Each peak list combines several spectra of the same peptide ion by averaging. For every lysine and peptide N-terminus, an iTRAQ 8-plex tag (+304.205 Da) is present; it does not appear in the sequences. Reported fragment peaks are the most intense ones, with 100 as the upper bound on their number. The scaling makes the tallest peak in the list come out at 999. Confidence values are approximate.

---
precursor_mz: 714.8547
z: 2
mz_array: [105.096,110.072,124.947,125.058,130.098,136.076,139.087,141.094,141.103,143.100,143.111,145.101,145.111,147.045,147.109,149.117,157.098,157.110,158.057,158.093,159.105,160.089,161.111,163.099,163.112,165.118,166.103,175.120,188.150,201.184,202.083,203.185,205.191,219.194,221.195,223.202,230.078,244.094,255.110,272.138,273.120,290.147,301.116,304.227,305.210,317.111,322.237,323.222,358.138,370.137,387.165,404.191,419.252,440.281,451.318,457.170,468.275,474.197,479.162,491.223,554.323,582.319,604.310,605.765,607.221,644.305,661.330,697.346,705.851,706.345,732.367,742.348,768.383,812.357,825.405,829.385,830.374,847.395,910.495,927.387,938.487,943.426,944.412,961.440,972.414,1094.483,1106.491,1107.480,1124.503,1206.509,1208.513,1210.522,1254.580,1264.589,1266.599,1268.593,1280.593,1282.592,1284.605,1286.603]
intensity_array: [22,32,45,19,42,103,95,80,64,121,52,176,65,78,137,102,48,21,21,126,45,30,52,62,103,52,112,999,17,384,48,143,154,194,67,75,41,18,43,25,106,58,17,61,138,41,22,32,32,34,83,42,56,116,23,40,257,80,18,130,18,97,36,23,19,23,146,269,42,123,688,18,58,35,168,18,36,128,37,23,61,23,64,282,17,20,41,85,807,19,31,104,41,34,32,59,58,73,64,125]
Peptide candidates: {"YNDAGISNDR": "99%"}
PTMs: only the fixed ones
Molecular formula: C52[13C]7H93N18[15N]O22
Monoisotopic mass: 1427.6948 Da
Matched intensity: 51%
Bond coverage: 9 of 9
Stretches of unproven order: none
Matched peaks: {"136.08": "immonium Y", "157.11": "y1-H2O", "158.09": "y1-NH3", "175.12": "y1", "202.08": "internal SN", "230.08": "internal ND", "244.09": "internal DAG", "272.14": "y2-H2O", "273.12": "y2-NH3", "290.15": "y2", "301.12": "internal NDA", "305.21": "intact tag", "317.11": "internal SND", "358.14": "internal NDAG", "387.17": "y3-NH3", "404.19": "y3", "440.28": "a1", "468.28": "b1", "474.20": "y4-NH3", "491.22": "y4", "554.32": "a2", "582.32": "b2", "604.31": "y5", "644.31": "y6-NH3", "661.33": "y6", "697.35": "b3", "705.85": "p-H2O++", "706.35": "p-NH3++", "732.37": "y7", "768.38": "b4", "825.41": "b5", "829.39": "y8-H2O", "830.37": "y8-NH3", "847.40": "y8", "910.50": "a6", "938.49": "b6", "943.43": "y9-H2O", "944.41": "y9-NH3", "961.44": "y9", "1254.58": "b9"}

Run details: Sample from Escherichia coli. The spectra were recorded with HCD fragmentation.